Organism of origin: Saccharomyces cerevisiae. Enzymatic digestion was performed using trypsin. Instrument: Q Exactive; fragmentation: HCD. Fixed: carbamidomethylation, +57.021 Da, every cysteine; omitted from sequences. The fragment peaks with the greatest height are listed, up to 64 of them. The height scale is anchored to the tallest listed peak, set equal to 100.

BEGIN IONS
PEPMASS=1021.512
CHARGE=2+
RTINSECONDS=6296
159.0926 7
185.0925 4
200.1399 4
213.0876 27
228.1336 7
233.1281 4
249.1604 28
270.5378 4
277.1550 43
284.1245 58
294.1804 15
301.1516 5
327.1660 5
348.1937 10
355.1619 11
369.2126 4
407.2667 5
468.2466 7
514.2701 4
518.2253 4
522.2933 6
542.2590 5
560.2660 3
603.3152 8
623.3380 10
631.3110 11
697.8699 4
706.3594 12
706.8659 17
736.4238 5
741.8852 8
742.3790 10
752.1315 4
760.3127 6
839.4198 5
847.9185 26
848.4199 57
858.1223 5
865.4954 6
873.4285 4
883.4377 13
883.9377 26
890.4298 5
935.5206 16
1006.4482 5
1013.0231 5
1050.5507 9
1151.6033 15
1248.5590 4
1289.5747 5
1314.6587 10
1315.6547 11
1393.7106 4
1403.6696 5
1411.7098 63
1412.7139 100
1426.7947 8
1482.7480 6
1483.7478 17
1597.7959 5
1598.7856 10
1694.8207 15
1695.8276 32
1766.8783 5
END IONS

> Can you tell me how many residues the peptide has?
Number of residues: 18.

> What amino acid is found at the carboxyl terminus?
Lysine (K)

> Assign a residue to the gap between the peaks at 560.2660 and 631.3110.
A residue mass of 71.0371, that of alanine (A), matches the observed gap of 71.0450.

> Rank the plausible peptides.
* LYAPDAPYTDAQLTDIFK (prob. 0.99)

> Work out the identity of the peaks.
185.0925 is internal PD-CO, 213.0876 is internal PD, 249.1604 is a2, 277.1550 is b2, 284.1245 is internal APD, 294.1804 is y2, 348.1937 is b3, 355.1619 is internal APDA, 407.2667 is y3, 522.2933 is y4, 542.2590 is b5-H2O, 560.2660 is b5, 603.3152 is a6, 623.3380 is y5, 631.3110 is b6, 706.3594 is y12++, 706.8659 is y12++ isotope, 736.4238 is y6, 741.8852 is y13++, 847.9185 is y15++, 883.4377 is y16++, 883.9377 is y16++ isotope, 935.5206 is y8, 1050.5507 is y9, 1151.6033 is y10, 1289.5747 is b12-NH3, 1314.6587 is y11, 1315.6547 is y11 isotope, 1393.7106 is y12-H2O, 1411.7098 is y12, 1412.7139 is y12 isotope, 1482.7480 is y13, 1597.7959 is y14, 1694.8207 is y15

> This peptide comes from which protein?
Sister chromatid cohesion protein PDS5 (PDS5, Q04264), residues 86 to 103.

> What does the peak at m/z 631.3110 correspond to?
The identity of the m/z 631.3110 peak is b6: the first 6 residues (LYAPDA), charge 1+.

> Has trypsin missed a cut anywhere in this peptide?
None were missed.